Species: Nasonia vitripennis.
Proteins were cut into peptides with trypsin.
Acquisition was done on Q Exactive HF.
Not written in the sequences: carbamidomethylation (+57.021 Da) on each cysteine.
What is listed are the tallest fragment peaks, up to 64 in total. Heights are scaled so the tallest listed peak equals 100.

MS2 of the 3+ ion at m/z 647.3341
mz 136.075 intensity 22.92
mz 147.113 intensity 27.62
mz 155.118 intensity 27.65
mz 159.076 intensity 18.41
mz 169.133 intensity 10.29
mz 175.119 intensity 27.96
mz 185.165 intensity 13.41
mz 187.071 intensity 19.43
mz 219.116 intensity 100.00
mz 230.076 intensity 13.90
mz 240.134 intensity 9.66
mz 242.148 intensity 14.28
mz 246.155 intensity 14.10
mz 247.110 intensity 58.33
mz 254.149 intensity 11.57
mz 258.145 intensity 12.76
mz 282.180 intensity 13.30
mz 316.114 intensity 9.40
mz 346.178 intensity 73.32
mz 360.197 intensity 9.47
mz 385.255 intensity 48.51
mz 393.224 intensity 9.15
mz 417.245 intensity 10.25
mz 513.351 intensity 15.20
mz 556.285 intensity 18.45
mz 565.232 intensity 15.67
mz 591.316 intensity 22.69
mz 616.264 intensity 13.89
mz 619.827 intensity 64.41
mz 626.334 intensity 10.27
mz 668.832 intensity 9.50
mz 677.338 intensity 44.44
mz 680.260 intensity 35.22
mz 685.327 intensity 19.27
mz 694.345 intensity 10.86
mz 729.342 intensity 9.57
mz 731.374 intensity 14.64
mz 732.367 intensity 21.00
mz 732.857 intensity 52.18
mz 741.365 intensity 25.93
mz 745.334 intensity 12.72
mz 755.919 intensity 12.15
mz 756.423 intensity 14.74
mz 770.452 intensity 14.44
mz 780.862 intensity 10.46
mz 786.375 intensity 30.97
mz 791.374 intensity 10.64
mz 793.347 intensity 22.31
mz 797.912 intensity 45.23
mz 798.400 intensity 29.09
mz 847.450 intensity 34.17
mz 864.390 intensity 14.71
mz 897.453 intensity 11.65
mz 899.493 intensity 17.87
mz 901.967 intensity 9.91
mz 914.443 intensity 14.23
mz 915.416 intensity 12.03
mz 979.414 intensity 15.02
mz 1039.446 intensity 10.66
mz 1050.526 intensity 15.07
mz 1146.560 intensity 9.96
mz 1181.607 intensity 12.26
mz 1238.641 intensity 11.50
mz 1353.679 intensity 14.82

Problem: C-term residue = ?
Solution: It is arginine (R).

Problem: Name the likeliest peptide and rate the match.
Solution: M(ox)VVIQDGPGQEQEKPLR, 0.99

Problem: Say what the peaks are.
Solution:
- y1, 175.119
- y3, 385.255
- y4, 513.351
- y6, 770.452
- y7, 899.493
- y10²⁺, 591.316
- y11, 1238.641
- y11²⁺, 619.827
- y12, 1353.679
- y12²⁺, 677.338
- y13²⁺, 741.365
- y14²⁺, 797.912
- y15²⁺, 847.450
- b2, 247.110
- b3, 346.178
- y12-NH3²⁺, 668.832
- y13-H2O²⁺, 732.367
- y13-NH3²⁺, 732.857
- b3-CH4SO, 282.180
- b6-NH3, 685.327
- a2, 219.116
- internal EK-H2O, 240.134
- internal IQ, 242.148
- internal EK, 258.145

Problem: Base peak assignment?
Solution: Peak m/z 219.116 -> a2: the first 2 residues (MV), charge 1+, minus CO.

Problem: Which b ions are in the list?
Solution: b2 and b3.

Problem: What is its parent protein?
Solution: K Homology domain-containing protein (A0A7M7G4H1), residues 233 to 249; number of other genes with the same peptide: 1.